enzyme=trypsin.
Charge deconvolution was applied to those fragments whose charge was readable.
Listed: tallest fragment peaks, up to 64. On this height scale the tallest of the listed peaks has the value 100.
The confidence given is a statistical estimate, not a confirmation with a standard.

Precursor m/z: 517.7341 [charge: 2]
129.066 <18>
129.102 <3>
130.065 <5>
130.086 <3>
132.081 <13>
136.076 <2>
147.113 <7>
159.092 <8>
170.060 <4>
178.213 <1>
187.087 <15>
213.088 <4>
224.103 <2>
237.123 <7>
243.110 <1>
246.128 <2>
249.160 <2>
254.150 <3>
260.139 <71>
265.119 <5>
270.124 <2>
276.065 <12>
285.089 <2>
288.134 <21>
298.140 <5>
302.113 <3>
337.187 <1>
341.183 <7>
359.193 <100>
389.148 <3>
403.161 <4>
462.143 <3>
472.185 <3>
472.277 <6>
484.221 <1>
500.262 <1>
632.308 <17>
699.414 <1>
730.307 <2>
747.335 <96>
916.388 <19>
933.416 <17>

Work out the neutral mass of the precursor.
Computed: 1033.454 Da. Method: (m/z − 1.00728) × 2.

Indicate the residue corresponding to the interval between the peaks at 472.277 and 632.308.
The difference is 160.031, which corresponds to cysteine (C) with carbamidomethylation, residue mass 160.031.

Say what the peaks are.
129.102: y1-H2O
130.086: y1-NH3
147.113: y1
159.092: immonium W
213.088: internal PD
260.139: a2
270.124: b2-H2O
276.065: internal DC(cam)
288.134: b2
302.113: internal WD
341.183: y3-H2O
359.193: y3
389.148: internal DC(cam)I
403.161: b3
462.143: internal WDC(cam)
472.277: y4
632.308: y5
730.307: y6-NH3
747.335: y6
916.388: y7-NH3
933.416: y7

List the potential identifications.
TWDC(cam)IPDK
Assignment confidence: near certain

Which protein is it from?
dihydrofolate reductase (LOC113504124, A0A7E5WNX6, Trichoplusia ni), residues 57 to 64; it is shared, with other genes numbering 1.

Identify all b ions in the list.
b2 and b3.